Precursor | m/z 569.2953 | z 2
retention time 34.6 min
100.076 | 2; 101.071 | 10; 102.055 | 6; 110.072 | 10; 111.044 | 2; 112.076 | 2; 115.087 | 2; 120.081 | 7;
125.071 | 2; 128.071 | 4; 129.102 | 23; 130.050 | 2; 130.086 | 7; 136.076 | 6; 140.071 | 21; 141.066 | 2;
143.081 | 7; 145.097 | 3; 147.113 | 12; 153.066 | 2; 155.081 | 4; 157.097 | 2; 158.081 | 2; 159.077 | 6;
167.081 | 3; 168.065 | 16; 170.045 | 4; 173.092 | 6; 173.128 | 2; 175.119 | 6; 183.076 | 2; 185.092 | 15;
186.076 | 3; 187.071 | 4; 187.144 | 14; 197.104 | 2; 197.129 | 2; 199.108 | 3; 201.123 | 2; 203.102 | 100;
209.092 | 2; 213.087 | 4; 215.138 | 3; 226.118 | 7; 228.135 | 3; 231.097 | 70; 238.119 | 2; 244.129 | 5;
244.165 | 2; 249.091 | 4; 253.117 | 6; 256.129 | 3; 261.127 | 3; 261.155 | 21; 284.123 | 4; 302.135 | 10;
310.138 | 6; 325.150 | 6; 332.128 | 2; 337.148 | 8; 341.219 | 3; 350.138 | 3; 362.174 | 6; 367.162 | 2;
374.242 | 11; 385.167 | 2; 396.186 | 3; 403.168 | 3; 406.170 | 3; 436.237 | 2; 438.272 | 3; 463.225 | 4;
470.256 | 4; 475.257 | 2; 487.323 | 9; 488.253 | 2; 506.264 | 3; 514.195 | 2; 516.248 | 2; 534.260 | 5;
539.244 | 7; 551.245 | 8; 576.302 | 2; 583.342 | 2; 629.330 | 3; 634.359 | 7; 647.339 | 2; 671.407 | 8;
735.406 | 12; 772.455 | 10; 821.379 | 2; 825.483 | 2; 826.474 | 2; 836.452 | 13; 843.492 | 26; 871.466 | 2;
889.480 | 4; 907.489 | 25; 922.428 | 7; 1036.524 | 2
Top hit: TEATTM[Oxidation]LLNK
Confidence: confident, 99%
Chemical formula: C47H84N12O18S
Theoretical neutral mass: 1136.5747 Da
Error: +1.2 ppm
Taxon: Drosophila melanogaster
Stretches of unproven order: none
Annotated peaks:
ion	m/z
imm. E	102.055
y1-H2O	129.102
y1-NH3	130.086
int AT-CO	145.097
y1	147.113
int AT-H2O	155.081
int AT	173.092
a2	203.102
b2-H2O	213.087
int LN	228.135
b2	231.097
y2-NH3	244.129
int TM[Oxidation]	249.091
int M[Oxidation]L	261.127
y2	261.155
b3-H2O	284.123
b3	302.135
int TTM[Oxidation]-H2O	332.128
int LLN	341.219
int TTM[Oxidation]	350.138
int TM[Oxidation]L	362.174
y3	374.242
b4-H2O	385.167
int TTM[Oxidation]L	463.225
int TM[Oxidation]LL	475.257
y4	487.323
int M[Oxidation]LLN	488.253
y5	634.359
y6-CH4SO	671.407
y6	735.406
y7-CH4SO	772.455
y7	836.452
y8-CH4SO	843.492
y8-H2O	889.480
y8	907.489
y9	1036.524

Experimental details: The sample was obtained from Drosophila melanogaster. The peptides come from proteins digested with trypsin. Setup: Q Exactive, HCD.